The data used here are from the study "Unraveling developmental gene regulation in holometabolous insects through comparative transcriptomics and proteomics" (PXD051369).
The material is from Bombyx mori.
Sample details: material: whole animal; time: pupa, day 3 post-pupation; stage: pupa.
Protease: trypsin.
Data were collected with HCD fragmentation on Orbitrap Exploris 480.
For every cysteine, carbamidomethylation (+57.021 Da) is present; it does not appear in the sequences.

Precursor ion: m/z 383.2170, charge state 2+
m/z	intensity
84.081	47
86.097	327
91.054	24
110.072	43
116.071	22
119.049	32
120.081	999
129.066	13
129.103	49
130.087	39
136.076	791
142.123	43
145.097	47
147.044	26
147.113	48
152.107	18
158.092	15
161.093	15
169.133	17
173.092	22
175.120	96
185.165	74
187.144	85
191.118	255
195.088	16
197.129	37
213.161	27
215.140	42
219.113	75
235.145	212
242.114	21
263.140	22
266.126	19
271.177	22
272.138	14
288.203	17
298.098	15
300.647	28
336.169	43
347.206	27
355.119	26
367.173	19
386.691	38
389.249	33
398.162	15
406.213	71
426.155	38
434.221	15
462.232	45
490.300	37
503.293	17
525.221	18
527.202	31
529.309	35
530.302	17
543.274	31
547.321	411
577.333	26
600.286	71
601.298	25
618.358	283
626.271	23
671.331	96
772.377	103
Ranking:
1. FAGTTIR: high, 99%
PTMs: none
Intensity explained: 52%
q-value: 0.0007
Neutral mass: 764.419 Da
Residues whose order the peaks leave open: none
Marked peaks:
- y(1)+, 175.12
- y(2)+, 288.20
- y(3)+, 389.25
- y(4)+, 490.30
- y(5)+, 547.32
- y(6)+, 618.36
- b(2)+, 219.11
- y(1)-NH3+, 158.09
- y(2)-NH3+, 271.18
- y(5)-H2O+, 529.31
- a(2)+, 191.12
- int AG, 129.07
- int TI-CO, 187.14
- int TI-H2O, 197.13
- int TI, 215.14
- imm. L/I, 86.10
- imm. F, 120.08
Looks chimeric with: YVLTAGHCVK (3+, m/z 383.20): y(1)+ 147.11, b(2)+ 263.14, y(3)+ 406.21, y(4)+ 543.27, y(6)+ 671.33, y(7)+ 772.38